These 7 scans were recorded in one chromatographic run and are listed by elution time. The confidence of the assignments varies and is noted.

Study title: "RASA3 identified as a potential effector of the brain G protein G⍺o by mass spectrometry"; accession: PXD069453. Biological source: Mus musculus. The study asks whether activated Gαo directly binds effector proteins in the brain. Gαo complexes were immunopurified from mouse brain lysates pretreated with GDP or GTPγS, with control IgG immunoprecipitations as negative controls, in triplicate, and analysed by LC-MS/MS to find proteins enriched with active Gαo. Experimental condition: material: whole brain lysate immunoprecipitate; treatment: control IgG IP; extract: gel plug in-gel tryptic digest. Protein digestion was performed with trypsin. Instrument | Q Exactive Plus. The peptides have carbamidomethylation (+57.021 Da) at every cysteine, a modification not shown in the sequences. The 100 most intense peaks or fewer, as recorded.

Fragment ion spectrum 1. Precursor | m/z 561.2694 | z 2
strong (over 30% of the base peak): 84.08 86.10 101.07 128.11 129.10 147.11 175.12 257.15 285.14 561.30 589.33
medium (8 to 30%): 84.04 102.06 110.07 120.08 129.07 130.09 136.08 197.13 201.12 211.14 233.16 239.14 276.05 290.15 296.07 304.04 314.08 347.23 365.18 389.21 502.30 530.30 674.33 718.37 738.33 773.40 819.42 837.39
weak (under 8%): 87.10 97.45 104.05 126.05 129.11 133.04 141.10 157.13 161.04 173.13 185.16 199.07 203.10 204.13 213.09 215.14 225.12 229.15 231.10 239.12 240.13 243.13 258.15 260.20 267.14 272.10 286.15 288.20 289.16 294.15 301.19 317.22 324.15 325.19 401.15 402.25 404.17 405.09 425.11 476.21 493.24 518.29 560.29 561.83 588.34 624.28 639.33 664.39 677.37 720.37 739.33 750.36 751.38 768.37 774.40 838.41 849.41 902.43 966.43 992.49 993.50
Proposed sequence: [+42.0106]-LEVNMQAM[+15.9949]K
Confidence in the match: 0.85
PTMs: acetylation on the N-terminus and oxidation on M8; Molecular formula: C46H80N12O16S2; Theoretical neutral mass: 1120.5257 Da; Protein match: Myosin-10 (Myh10, Q61879); Protein positions: 1565-1573; Neutral mass: 1120.524 Da; Order taken from the database: none
Peak annotations:
* 84.04 = imm E-H2O
* 84.08 = imm K-NH3
* 86.10 = imm L/I
* 87.10 = imm L/I 13C
* 101.07 = imm Q
* 102.06 = imm E
* 104.05 = imm M
* 128.11 = a1
* 129.10 = y1-H2O
* 129.11 = a1 13C
* 130.09 = y1-NH3
* 147.11 = y1
* 257.15 = a2
* 267.14 = b2-H2O
* 285.14 = b2
* 286.15 = b2 13C
* 294.15 = y2
* 301.19 = y3-CH4SO
* 365.18 = y3
* 476.21 = y4-NH3
* 493.24 = y4
* 560.29 = y5-CH4SO
* 624.28 = y5
* 674.33 = y6-CH4SO
* 738.33 = y6
* 739.33 = y6 13C
* 773.40 = y7-CH4SO
* 774.40 = y7-CH4SO 13C
* 837.39 = y7
* 902.43 = y8-CH4SO
* 966.43 = y8

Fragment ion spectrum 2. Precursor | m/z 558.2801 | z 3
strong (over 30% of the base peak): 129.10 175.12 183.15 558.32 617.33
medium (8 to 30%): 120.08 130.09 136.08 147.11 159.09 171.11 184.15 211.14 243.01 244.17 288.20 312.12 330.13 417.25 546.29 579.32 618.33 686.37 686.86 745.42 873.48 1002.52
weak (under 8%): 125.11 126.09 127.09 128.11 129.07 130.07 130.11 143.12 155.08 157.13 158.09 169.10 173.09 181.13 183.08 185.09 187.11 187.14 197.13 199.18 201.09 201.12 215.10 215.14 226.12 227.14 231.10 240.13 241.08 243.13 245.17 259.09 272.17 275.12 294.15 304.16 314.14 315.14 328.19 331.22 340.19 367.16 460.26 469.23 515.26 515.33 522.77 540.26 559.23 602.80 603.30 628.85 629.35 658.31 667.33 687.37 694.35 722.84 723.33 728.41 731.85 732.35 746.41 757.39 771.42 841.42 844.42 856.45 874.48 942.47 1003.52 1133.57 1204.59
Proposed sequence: [+26.0157]-ALEEAMEQKAELER
Confidence in the match: 0.85
PTMs: an acetaldehyde adduct on the N-terminus; Theoretical neutral mass: 1671.8138 Da; Protein match: Myosin-9 (Myh9, Q8VDD5); Protein positions: 1484-1497; Neutral mass: 1671.818 Da; Order taken from the database: A1-L2
Peak annotations:
* 158.09 = y1-NH3
* 173.09 = int EA-CO
* 175.12 = y1
* 183.08 = int EA-H2O
* 183.15 = a2
* 184.15 = a2 13C
* 201.09 = int EA
* 211.14 = b2
* 215.14 = int LE-CO
* 231.10 = int EE-CO
* 241.08 = int EE-H2O
* 243.13 = int LE
* 259.09 = int EE
* 304.16 = y2
* 312.12 = int EEA-H2O
* 330.13 = int EEA
* 340.19 = b3
* 417.25 = y3
* 469.23 = b4
* 540.26 = b5
* 546.29 = y4
* 602.80 = y10++
* 603.30 = y10++ 13C
* 617.33 = y5
* 618.33 = y5 13C
* 667.33 = y11++
* 722.84 = y12-H2O++
* 731.85 = y12++
* 732.35 = y12++ 13C
* 745.42 = y6
* 856.45 = y7-NH3
* 873.48 = y7
* 874.48 = y7 13C
* 1002.52 = y8
* 1003.52 = y8 13C
* 1133.57 = y9
* 1204.59 = y10

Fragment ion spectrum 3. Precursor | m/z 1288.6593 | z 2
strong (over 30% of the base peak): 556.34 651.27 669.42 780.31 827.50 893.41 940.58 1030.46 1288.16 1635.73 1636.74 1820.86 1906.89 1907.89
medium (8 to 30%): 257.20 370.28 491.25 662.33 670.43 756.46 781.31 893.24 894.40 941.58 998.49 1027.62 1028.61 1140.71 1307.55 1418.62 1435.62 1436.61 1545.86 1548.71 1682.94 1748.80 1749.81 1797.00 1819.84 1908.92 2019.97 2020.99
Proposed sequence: KKDALLSALSIQNYHLECNETK at M+1
Confidence in the match: 0.99
PTMs: only the fixed ones; Molecular formula: C111H183N31O37S; Theoretical neutral mass: 2574.3112 Da; Protein match: Spectrin beta chain, non-erythrocytic 1 (Sptbn1, Q62261); Protein positions: 947-968; Neutral mass: 2575.304 Da (M+1 peak); Order taken from the database: D3-L5, N13-Y14, N19-K22
Peak annotations:
* 257.20 = b2
* 491.25 = y4
* 556.34 = b5
* 651.27 = y5
* 669.42 = b6
* 670.43 = b6 13C
* 756.46 = b7
* 780.31 = y6
* 781.31 = y6 13C
* 827.50 = b8
* 893.41 = y7
* 894.40 = y7 13C
* 940.58 = b9
* 941.58 = b9 13C
* 1027.62 = b10
* 1030.46 = y8
* 1140.71 = b11
* 1288.16 = p++
* 1307.55 = y10
* 1418.62 = y11-NH3
* 1435.62 = y11
* 1436.61 = y11 13C
* 1545.86 = b14
* 1548.71 = y12
* 1635.73 = y13
* 1636.74 = y13 13C
* 1682.94 = b15
* 1748.80 = y14
* 1749.81 = y14 13C
* 1819.84 = y15
* 1820.86 = y15 13C
* 1906.89 = y16
* 1907.89 = y16 13C
* 2019.97 = y17
* 2020.99 = y17 13C

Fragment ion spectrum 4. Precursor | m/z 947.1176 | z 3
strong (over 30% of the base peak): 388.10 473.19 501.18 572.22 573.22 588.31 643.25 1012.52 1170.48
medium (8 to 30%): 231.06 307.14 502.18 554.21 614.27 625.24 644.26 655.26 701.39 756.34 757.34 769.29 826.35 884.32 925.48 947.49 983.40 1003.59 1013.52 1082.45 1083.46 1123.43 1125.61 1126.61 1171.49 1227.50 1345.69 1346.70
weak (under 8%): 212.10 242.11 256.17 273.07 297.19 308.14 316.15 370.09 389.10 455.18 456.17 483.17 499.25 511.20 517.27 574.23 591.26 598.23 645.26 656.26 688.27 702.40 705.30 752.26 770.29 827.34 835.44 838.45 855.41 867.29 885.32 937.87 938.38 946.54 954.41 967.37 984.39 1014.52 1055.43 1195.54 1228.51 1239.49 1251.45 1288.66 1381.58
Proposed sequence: [+42.0106]-NWRDPDQTDGPGLGYLSSHIANVER
Confidence in the match: 0.80
Neutral mass: 2838.331 Da
Peak annotations:
* 212.10 = int GPG
* 456.17 = int DPDQ
* 499.25 = b3
* 517.27 = y4
* 588.31 = y5
* 614.27 = b4
* 701.39 = y6
* 702.40 = y6 13C
* 826.35 = b6
* 827.34 = b6 13C
* 835.44 = y16++
* 838.45 = y7
* 925.48 = y8
* 954.41 = b7
* 1012.52 = y9
* 1013.52 = y9 13C
* 1014.52 = y9 13C2
* 1055.43 = b8
* 1125.61 = y10
* 1126.61 = y10 13C
* 1170.48 = b9
* 1171.49 = b9 13C
* 1227.50 = b10
* 1228.51 = b10 13C
* 1288.66 = y11
* 1345.69 = y12
* 1381.58 = b12

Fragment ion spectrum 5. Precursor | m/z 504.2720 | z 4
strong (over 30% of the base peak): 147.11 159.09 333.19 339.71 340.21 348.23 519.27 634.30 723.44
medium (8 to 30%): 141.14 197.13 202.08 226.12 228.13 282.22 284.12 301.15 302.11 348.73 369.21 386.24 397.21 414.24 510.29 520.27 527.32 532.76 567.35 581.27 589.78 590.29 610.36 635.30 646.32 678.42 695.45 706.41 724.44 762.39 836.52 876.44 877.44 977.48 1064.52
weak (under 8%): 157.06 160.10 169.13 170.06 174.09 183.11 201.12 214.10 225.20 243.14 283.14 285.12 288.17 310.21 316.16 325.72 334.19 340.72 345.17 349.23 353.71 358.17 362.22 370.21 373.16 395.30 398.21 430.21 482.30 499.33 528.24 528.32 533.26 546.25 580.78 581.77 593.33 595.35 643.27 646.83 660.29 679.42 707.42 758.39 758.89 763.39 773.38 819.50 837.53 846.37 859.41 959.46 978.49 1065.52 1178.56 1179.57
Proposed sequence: KGDILT[-18.0106]LLNSTNKDWWK
Confidence in the match: 0.90
PTMs: dehydration on T6; Molecular formula: C93H144N24O26; Theoretical neutral mass: 2013.0684 Da; Protein match: Spectrin alpha chain, non-erythrocytic 1 (Sptan1, P16546); Protein positions: 990-1006; Neutral mass: 2013.059 Da; Order taken from the database: K1-D3
Peak annotations:
* 147.11 = y1
* 159.09 = imm W
* 160.10 = imm W 13C
* 169.13 = int LT[-18.0106]-CO
* 174.09 = int NS-CO
* 197.13 = int LT[-18.0106]
* 202.08 = int NS
* 228.13 = int LN
* 243.14 = int NK
* 283.14 = b3-H2O
* 284.12 = b3-NH3
* 301.15 = b3
* 302.11 = int DW
* 310.21 = int ILT[-18.0106]
* 316.16 = y2-NH3
* 333.19 = y2
* 334.19 = y2 13C
* 345.17 = int WW-CO
* 353.71 = b7-NH3++
* 358.17 = int NKD
* 362.22 = b7++
* 373.16 = int WW
* 386.24 = a4
* 397.21 = b4-NH3
* 398.21 = b4-NH3 13C
* 414.24 = b4
* 430.21 = y6-NH3++
* 499.33 = a5
* 510.29 = b5-NH3
* 519.27 = y3
* 520.27 = y3 13C
* 527.32 = b5
* 528.32 = b5 13C
* 532.76 = y8++
* 533.26 = y8++ 13C
* 580.78 = y9-H2O++
* 581.27 = y9-NH3++
* 581.77 = y9-NH3++ 13C
* 589.78 = y9++
* 590.29 = y9++ 13C
* 593.33 = b6-NH3
* 610.36 = b6
* 634.30 = y4
* 635.30 = y4 13C
* 646.32 = y10++
* 646.83 = y10++ 13C
* 695.45 = a7
* 706.41 = b7-NH3
* 707.42 = b7-NH3 13C
* 723.44 = b7
* 724.44 = b7 13C
* 762.39 = y5
* 763.39 = y5 13C
* 819.50 = b8-NH3
* 836.52 = b8
* 837.53 = b8 13C
* 859.41 = y6-NH3
* 876.44 = y6
* 877.44 = y6 13C
* 977.48 = y7
* 978.49 = y7 13C
* 1064.52 = y8
* 1065.52 = y8 13C
* 1178.56 = y9
* 1179.57 = y9 13C

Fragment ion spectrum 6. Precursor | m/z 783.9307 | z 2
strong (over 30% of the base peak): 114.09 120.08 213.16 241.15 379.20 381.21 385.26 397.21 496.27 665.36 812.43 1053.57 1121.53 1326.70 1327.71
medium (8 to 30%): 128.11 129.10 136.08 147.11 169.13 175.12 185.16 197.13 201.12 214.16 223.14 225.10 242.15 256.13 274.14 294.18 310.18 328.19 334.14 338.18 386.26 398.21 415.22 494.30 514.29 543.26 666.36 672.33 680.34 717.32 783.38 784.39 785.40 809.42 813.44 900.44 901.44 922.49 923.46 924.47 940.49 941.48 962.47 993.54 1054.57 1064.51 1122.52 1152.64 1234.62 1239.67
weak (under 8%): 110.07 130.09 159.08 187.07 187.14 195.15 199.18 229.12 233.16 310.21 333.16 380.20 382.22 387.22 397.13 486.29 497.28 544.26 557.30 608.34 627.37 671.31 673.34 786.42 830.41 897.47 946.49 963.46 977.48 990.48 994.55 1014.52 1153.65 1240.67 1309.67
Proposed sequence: [+42.0106]-VVSSVLQFGNISFK
Confidence in the match: 0.85
PTMs: acetylation on the N-terminus; Molecular formula: C73H115N17O21; Theoretical neutral mass: 1565.8453 Da; Protein match: Myosin-10 (Myh10, Q61879); Protein positions: 349-362; Neutral mass: 1565.847 Da; Order taken from the database: V1-V2
Peak annotations:
* 114.09 = a1
* 120.08 = imm F
* 129.10 = y1-H2O
* 130.09 = y1-NH3
* 147.11 = y1
* 201.12 = int IS
* 213.16 = a2
* 214.16 = a2 13C
* 223.14 = b2-H2O
* 241.15 = b2
* 242.15 = int LQ
* 256.13 = int VSS-H2O
* 274.14 = int VSS
* 294.18 = y2
* 310.18 = b3-H2O
* 328.19 = b3
* 333.16 = int QFG
* 381.21 = y3
* 382.22 = y3 13C
* 387.22 = a4
* 397.21 = b4-H2O
* 398.21 = b4-H2O 13C
* 415.22 = b4
* 486.29 = a5
* 494.30 = y4
* 496.27 = b5-H2O
* 497.28 = b5-H2O 13C
* 514.29 = b5
* 608.34 = y5
* 627.37 = b6
* 665.36 = y6
* 666.36 = y6 13C
* 812.43 = y7
* 813.44 = y7 13C
* 923.46 = y8-NH3
* 924.47 = y8-NH3 13C
* 940.49 = y8
* 941.48 = y8 13C
* 1053.57 = y9
* 1054.57 = y9 13C
* 1152.64 = y10
* 1153.65 = y10 13C
* 1239.67 = y11
* 1240.67 = y11 13C
* 1309.67 = y12-NH3
* 1326.70 = y12
* 1327.71 = y12 13C

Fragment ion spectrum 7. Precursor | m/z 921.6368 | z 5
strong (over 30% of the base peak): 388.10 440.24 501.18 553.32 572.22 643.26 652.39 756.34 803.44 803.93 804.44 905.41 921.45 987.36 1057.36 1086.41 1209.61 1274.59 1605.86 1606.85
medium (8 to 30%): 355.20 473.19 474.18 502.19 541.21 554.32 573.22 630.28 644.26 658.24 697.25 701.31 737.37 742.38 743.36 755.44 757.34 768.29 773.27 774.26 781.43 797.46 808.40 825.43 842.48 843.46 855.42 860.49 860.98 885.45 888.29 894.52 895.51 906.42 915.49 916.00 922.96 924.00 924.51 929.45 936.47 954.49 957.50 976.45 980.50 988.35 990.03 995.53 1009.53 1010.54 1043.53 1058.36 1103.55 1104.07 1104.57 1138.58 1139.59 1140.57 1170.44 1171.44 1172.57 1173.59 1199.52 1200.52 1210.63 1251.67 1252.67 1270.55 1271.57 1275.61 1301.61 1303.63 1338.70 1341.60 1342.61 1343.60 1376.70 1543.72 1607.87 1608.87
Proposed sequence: M[+15.9949]FSEADACELWIDEKEQWLNNMQIPEKLEDLEVIQHR at M+1
Confidence in the match: 0.80
Neutral mass: 4603.148 Da (M+1 peak)
Peak annotations:
* 355.20 = int PEK
* 440.24 = y3
* 553.32 = y4
* 554.32 = y4 13C
* 652.39 = y5
* 697.25 = b6
* 768.29 = b7
* 781.43 = y6
* 803.44 = y13++
* 803.93 = y13++ 13C
* 804.44 = y13++ 13C2
* 894.52 = y7
* 895.51 = y7 13C
* 915.49 = y15-NH3++
* 916.00 = y15-NH3++ 13C
* 924.00 = y15++
* 924.51 = y15++ 13C
* 1009.53 = y8
* 1010.54 = y8 13C
* 1057.36 = b9
* 1058.36 = b9 13C
* 1103.55 = y18++
* 1138.58 = y9
* 1139.59 = y9 13C
* 1170.44 = b10
* 1171.44 = b10 13C
* 1199.52 = b19++
* 1251.67 = y10
* 1252.67 = y10 13C
* 1605.86 = y13
* 1606.85 = y13 13C